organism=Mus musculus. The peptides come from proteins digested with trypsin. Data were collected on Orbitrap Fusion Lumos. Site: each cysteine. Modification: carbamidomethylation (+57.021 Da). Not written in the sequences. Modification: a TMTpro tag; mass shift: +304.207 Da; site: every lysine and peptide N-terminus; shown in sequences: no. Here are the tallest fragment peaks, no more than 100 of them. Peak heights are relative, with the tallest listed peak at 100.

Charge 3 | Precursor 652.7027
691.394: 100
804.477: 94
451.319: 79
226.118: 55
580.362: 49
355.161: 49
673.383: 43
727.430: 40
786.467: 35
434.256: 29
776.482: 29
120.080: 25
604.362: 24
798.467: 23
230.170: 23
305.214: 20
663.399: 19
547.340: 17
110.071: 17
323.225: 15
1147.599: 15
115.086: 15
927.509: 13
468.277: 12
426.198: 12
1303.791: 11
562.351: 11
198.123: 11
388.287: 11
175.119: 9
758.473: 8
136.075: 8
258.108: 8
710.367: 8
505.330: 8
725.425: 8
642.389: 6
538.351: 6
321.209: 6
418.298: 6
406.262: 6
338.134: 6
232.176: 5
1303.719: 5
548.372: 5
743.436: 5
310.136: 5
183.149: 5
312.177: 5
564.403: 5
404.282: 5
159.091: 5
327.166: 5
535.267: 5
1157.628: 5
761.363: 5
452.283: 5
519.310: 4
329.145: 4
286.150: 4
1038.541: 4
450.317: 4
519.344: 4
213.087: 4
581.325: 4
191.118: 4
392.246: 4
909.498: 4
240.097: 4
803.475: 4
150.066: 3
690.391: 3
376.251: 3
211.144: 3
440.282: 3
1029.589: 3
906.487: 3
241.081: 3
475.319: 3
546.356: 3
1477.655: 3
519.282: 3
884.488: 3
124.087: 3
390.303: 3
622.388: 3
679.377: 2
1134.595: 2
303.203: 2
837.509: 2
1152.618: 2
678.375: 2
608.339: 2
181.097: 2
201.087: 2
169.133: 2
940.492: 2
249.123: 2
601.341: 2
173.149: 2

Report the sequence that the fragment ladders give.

At charge 3+, a precursor m/z of 652.7027 gives a neutral mass of 1955.086 Da.

Take water plus a proton (19.018) as the start and read the y series from the C-terminus:
y1 451.319: +432.301 = K(+304.21)
y2 580.362: +129.043 = E
y3 727.430: +147.068 = F
y4 798.467: +71.037 = A
y5 927.509: +129.042 = E
y7 1152.618: +225.109 = a gap that may be P + Q (this step gives no order)
How far from the last y ion to MH+? 803.48 = residues not identified by this step

Here is the b series, read from the N-terminus and starting from a proton (1.007):
b1 434.256: +433.249 = E with the terminal +304.21
b2 547.340: +113.084 = L/I
b3 604.362: +57.022 = G
b4 691.394: +87.032 = S
b5 804.477: +113.083 = L/I
b7 1029.589: +225.112 = a gap that may be P + Q (this step gives no order)

Result: ELGSL(225.112 Da)EAFEK, incomplete where a mass is shown. I and L are not distinguished.

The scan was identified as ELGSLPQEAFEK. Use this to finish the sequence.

PQ accounts for the 225.112 gap (calc. 225.111).
Calculated mass 1955.086 Da; observed 1955.086 Da.

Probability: 99%
Ion assignments: imm F 120.080; LP-CO internal 183.149; PQ-CO internal 198.123; EA internal 201.087; LP internal 211.144; PQ internal 226.118; QE-H2O internal 240.097; QE internal 258.108; intact tag 305.214; QEA internal 329.145; PQE internal 355.161; a1 406.262; PQEA internal 426.198; b1 434.256; y1 451.319; y6-H2O 2+ 519.282; a2 519.344; b2 547.340; y2-H2O 562.351; y2 580.362; b3 604.362; a4 663.399; b4-H2O 673.383; b4 691.394; y3 727.430; a5 776.482; b5-H2O 786.467; y4 798.467; b5 804.477; y5-H2O 909.498; y5 927.509; b7 1029.589; y6-NH3 1038.541; y7 1152.618